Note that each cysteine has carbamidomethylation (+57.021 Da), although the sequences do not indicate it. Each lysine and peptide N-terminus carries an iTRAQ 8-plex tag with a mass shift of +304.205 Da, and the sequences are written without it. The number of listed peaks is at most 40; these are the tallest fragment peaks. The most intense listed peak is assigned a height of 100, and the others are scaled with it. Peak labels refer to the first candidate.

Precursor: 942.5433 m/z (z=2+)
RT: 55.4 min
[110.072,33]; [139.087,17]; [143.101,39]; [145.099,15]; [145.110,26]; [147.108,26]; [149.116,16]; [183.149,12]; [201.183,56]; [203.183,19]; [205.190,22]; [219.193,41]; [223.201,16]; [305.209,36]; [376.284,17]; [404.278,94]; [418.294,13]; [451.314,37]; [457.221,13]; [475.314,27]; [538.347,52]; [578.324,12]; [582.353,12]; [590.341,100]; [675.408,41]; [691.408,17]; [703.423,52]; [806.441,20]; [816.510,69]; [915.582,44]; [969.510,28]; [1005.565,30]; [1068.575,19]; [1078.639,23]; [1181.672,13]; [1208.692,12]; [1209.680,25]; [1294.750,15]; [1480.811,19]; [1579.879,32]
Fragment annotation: 590.341: b3, 404.278: b1, 816.510: b5, 703.423: b4, 538.347: y2, 915.582: b6, 675.408: y3, 451.314: y1, 305.209: tag ion, 110.072: H immonium, 969.510: y5, 475.314: b2, 1209.680: b8, 1078.639: b7, 806.441: y4, 1068.575: y6, 1480.811: y10, 376.284: a1, 1294.750: y8, 1181.672: y7
Putative peptide: VADLLVYMHSK (99%)
Molecular formula: C72[13C]14H142N20[15N]2O22S; Calculated mass: 1883.0800 Da; Explained intensity: 63%; From protein: glyceraldehyde-3-phosphate dehydrogenase (phosphorylating) (Q8AY85)

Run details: The digesting enzyme was trypsin. These spectra were measured on Q Exactive.